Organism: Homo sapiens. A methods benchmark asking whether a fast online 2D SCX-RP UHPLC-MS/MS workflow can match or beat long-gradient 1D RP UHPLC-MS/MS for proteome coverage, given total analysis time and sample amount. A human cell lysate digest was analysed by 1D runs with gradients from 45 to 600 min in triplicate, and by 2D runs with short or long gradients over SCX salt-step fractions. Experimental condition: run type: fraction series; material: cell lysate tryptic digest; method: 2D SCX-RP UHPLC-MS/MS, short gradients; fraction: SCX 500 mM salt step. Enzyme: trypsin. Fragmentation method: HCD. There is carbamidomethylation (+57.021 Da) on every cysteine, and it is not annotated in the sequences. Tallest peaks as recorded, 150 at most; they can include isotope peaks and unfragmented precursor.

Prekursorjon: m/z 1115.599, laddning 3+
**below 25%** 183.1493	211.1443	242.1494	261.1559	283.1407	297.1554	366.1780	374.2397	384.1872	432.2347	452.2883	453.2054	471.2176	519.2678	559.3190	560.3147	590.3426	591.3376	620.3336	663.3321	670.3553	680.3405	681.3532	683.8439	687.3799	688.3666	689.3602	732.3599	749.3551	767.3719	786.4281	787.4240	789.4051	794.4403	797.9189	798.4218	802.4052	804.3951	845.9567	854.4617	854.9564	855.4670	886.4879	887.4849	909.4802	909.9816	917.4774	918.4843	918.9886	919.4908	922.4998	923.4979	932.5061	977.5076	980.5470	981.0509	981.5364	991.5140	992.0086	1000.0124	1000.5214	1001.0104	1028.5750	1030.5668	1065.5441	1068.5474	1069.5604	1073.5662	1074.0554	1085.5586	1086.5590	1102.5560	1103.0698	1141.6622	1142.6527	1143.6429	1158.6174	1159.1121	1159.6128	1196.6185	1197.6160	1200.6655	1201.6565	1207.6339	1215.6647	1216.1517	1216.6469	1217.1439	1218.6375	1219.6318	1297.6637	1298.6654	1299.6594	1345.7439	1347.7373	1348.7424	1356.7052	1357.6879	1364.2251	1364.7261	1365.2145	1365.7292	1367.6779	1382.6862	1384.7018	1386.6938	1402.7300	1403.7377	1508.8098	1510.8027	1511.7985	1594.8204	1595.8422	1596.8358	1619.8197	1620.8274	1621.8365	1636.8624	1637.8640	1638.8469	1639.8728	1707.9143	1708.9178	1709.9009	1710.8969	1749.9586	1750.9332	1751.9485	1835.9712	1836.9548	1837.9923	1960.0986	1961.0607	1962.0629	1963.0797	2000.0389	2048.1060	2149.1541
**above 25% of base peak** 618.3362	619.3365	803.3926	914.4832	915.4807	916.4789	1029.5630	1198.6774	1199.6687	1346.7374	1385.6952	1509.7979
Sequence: RFQSVPAQPGQTSPLLQ(+0.98)YFGILLDQGQLNK [probable] / RFQSVPAQPGQTSPLLQYFGILLDQ(+0.98)GQLNK [outside chance]
Same sequence; the site is what is uncertain.
Elemental formula: C152H238N40O45
Explained intensity: 69%
From protein: Clathrin heavy chain 1 (CLTC, Q00610)
Taxon: Homo sapiens
Order not fixed by the main ion series: R1-Q3, P6-A7, P9-G10, G26-Q27, N29-K30
Fragment assignments, taking the likeliest candidate:
- PL-CO internal, 183.1493
- PL internal, 211.1443
- QL internal, 242.1494
- y2+, 261.1559
- QPG internal, 283.1407
- PAQ internal, 297.1554
- y3+, 374.2397
- PGQT internal, 384.1872
- b3+, 432.2347
- PGQTS internal, 471.2176
- b4+, 519.2678
- y5+, 559.3190
- a5+, 590.3426
- y11-NH3++, 591.3376
- b5+, 618.3362
- b5+ iso1, 619.3365
- y6-NH3+, 670.3553
- b13-H2O++, 683.8439
- y6+, 687.3799
- b7+, 786.4281
- b15-NH3++, 789.4051
- b15++, 797.9189
- b15++ iso1, 798.4218
- y7+, 802.4052
- b16-NH3++, 845.9567
- b16++, 854.4617
- b16++ iso1, 854.9564
- a8+, 886.4879
- a8+ iso1, 887.4849
- b8+, 914.4832
- b8+ iso1, 915.4807
- b8+ iso2, 916.4789
- b8+ iso3, 917.4774
- b17++, 918.9886
- b17++ iso1, 919.4908
- y16++, 932.5061
- y17++, 981.0509
- b18-H2O++, 991.5140
- b18-H2O++ iso1, 992.0086
- y9+, 1028.5750
- b19-NH3++, 1065.5441
- b10+, 1068.5474
- b19++, 1074.0554
- b20++, 1102.5560
- y10+, 1141.6622
- y21-H2O++, 1158.6174
- b21++, 1159.1121
- b21++ iso1, 1159.6128
- b11+, 1196.6185
- b11+ iso1, 1197.6160
- y11+, 1198.6774
- y22-NH3++, 1207.6339
- y22++, 1216.1517
- y22++ iso1, 1216.6469
- y22++ iso2, 1217.1439
- b12+, 1297.6637
- b12+ iso1, 1298.6654
- b12+ iso2, 1299.6594
- y12+, 1345.7439
- y12+ iso1, 1346.7374
- y12+ iso2, 1347.7373
- y12+ iso3, 1348.7424
- a13+, 1356.7052
- y25++, 1364.2251
- y25++ iso1, 1364.7261
- b13-NH3+, 1367.6779
- b13+, 1384.7018
- b13+ iso1, 1385.6952
- b13+ iso2, 1386.6938
- y13+, 1508.8098
- b15+, 1594.8204
- y14-H2O+, 1619.8197
- y14-NH3+, 1620.8274
- y14-NH3+ iso1, 1621.8365
- y14+, 1637.8640
- b16+, 1707.9143
- b16+ iso1, 1708.9178
- y15+, 1750.9332
- y15+ iso1, 1751.9485
- b17+, 1836.9548
- y17+, 1961.0607
- y17+ iso1, 1962.0629
- y17+ iso2, 1963.0797
- b18+, 2000.0389
- y18+, 2048.1060
- y19+, 2149.1541